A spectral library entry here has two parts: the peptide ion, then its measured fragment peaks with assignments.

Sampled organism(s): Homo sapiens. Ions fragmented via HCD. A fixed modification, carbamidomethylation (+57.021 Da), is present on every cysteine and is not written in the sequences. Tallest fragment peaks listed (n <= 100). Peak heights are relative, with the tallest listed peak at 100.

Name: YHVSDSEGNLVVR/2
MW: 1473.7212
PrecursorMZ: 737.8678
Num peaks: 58
110.072 12 immonium H
120.080 2
129.103 5
130.086 1
136.076 9 immonium Y
147.113 5
156.076 2
166.061 14
173.127 2
175.119 8 y1
185.165 4 internal LV-CO
201.122 2
209.139 6 internal HV-CO
213.159 3 internal LV
228.113 4
237.134 8 internal HV
249.159 4
253.129 3
260.197 6
273.135 16 a2
274.187 2 y2
279.097 2
284.102 21
301.129 100 b2
352.159 2
359.266 2
360.269 2
373.256 2 y3
378.166 5
379.168 6
400.197 33 b3
458.335 2
459.339 4
469.220 2 b4-H2O
477.237 3
478.239 5
486.341 2 y4
487.232 2 b4
492.254 1
602.260 3 b5
656.335 21 y12++
657.420 6
658.410 2
684.844 2
685.334 2
720.352 5
728.858 3 parent-H2O++
729.362 5 parent-H2O++ M+1
752.289 2
786.451 3 y7
873.480 16 y8
988.504 12 y9
989.520 4
1057.534 3 y10-H2O
1058.517 1 y10-NH3
1075.537 63 y10
1156.612 2
1174.605 63 y11
Probability: 99%

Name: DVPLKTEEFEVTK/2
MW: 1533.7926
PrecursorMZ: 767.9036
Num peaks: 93
110.072 6
120.081 14 immonium F
129.065 2
129.102 41 y1-H2O
130.066 2
130.086 9 y1-NH3
130.359 2
136.076 21
145.098 2
147.113 18 y1
147.276 2
155.081 2
157.134 9
159.077 2
159.092 3
161.092 2
162.474 2
173.092 2
173.129 2 internal VT-CO
175.119 10
183.149 19 internal PL-CO
185.128 8
186.090 2
187.108 27 a2
194.732 2
197.128 2 internal VP
199.072 2
201.123 3 internal VT
204.134 35
211.143 12 internal PL
215.103 4 b2
215.139 2
216.098 3
217.082 4
230.150 2 y2-H2O
233.166 2
243.135 3
244.092 3
248.160 18 y2
272.171 31
274.119 7
279.097 4
281.127 3
283.142 3
301.149 3
302.112 18
312.153 4 b3
319.161 43
339.239 12 internal PLK
343.235 2 internal LKT
347.230 3 y3
380.147 3
408.324 2
448.219 4 b8-NH3++
466.230 26
476.273 2 y4
488.239 2
526.768 2
555.787 17 y9++
612.325 3 y10++
623.341 4 y5
651.849 12 y11-H2O++
652.296 12
653.327 3
660.855 100 y11++
710.390 7 y12++
735.325 2
749.318 2
750.324 3
752.383 4 y6
753.374 2
800.376 7
818.391 3
839.421 3
873.429 3
874.443 3
881.422 6 y7
915.407 6
947.856 2
964.456 3 y8-H2O
970.476 11
971.495 8
974.483 3
982.474 29 y8
1030.543 3
1071.534 3
1073.550 4
1110.570 18 y9
1189.587 2
1223.635 6 y10
1320.692 11 y11
1324.391 2
1465.213 2
Probability: 99%

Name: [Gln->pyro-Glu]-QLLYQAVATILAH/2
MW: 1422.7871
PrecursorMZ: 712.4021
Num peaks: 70
101.071 2 immonium Q
110.072 12 immonium H
116.950 1
119.049 9
120.081 3
136.076 100 immonium Y
147.113 2
156.077 31 y1
173.898 2
175.118 1
181.097 8
183.215 2
185.128 2 internal LA
185.166 1
191.298 1
197.129 2 a2
200.102 2 internal QA
201.124 2
209.104 2 y2-H2O
220.451 2
227.114 22 y2
227.175 2 internal LL
237.096 2
240.844 1
243.108 1
249.159 8 internal LY-CO
251.526 1
253.402 1
258.400 1
268.167 3
272.163 2 internal VAT
275.102 2
277.155 5 internal LY
292.129 30 internal YQ
310.212 7 a3
325.188 3
330.905 2
338.207 24 b3
340.198 19 y3
343.194 2
363.165 9 internal YQA
399.259 2 internal ATIL
405.213 3 internal LYQ
438.270 7
452.286 7
453.268 14 y9-H2O++
456.281 2
473.275 6 a4
476.250 2 internal LYQA
501.272 19 b4
518.299 2 internal LLYQ
525.578 2
551.355 7
554.330 12 y5
569.367 3
607.350 3
622.392 3
625.366 26 y6
629.329 6 b5
640.401 3
700.366 28 b6
706.427 2 y7-H2O
724.437 19 y7
739.482 2
795.471 30 y8
797.460 2
905.522 2 y9-H2O
906.501 12 y9-NH3
923.531 10 y9
1251.224 2
Probability: 99%

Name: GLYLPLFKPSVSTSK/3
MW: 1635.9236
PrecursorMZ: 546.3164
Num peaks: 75
120.081 3 immonium F
129.102 16 y1-H2O
130.086 1 y1-NH3
136.076 68 immonium Y
143.118 61 a2
147.113 5 y1
171.113 15 b2
175.119 1
181.061 1
183.149 21 internal LP-CO
199.181 1
211.144 24 internal LP
216.135 1 y2-H2O
217.081 5
233.165 1 internal LF-CO
234.145 6 y2
245.076 5
249.160 26 internal LY-CO
260.197 1
261.160 1 internal LF
276.170 14 internal FK
277.152 7 internal LY
286.139 2
289.155 5
312.178 1
334.176 21 b3
335.184 5
342.203 1
353.190 1 y7++
358.212 11 internal PLF
359.262 1
374.206 1 internal YLP
397.564 8
417.242 3 y8++
419.265 1
422.225 6 y4
467.750 2
468.251 4
486.307 8 internal PLFK
490.774 4 y9++
521.289 3 y5
570.263 1
573.828 1
574.328 3
577.835 2
586.835 5 y11-H2O++
595.842 100 y11++
629.846 1
638.852 4
643.378 2 y12-H2O++
652.384 13 y12++
684.347 2
685.348 2
687.367 4 y7-H2O
695.893 1
705.377 61 y7
706.500 1
714.419 1
733.916 7 y13++
734.415 7 y13++ M+1
769.458 2
796.441 3
797.437 3
806.453 3
807.454 3
815.473 2
833.471 14 y8
934.486 1
935.509 3
957.538 3
980.540 26 y9
1044.568 2
1093.625 7 y10
1095.646 1
1190.673 14 y11
Probability: 99%

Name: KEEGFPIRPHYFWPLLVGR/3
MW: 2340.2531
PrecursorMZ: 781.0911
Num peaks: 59
169.134 2
173.662 2
175.119 3 y1
183.149 2
184.039 2
184.304 2
197.129 3
226.118 5
240.134 15 b2-H2O
256.131 2
258.145 3 b2
260.198 3
260.482 2
327.720 2 y6++
339.202 9
350.215 2
387.188 2 b3
442.632 4
485.309 100
485.380 3
521.309 5
522.291 3
563.278 3
579.790 3
580.299 4
584.373 5
591.277 5 b5
634.394 11
652.403 5
654.427 26 y6
678.351 4
681.429 5
738.405 3
746.396 4
751.389 9 b12++
762.492 9
767.418 3
775.416 17 parent-NH3+++
840.511 12 y7
844.419 4 b13++
847.457 4
875.999 52 y14++
949.535 8 y15++
950.031 12 y15++ M+1
978.044 29 y16++
987.585 5 y8
1033.575 4 y17-H2O++
1034.050 8 y17-NH3++
1042.568 65 y17++
1097.565 4
1098.095 4 y18-H2O++
1098.590 9 y18-H2O++ M+1
1107.084 46 y18++
1107.589 75 y18++ M+1
1150.645 3 y9
1158.588 11
1384.743 5 y11
1791.908 4
2180.274 3
Probability: 99%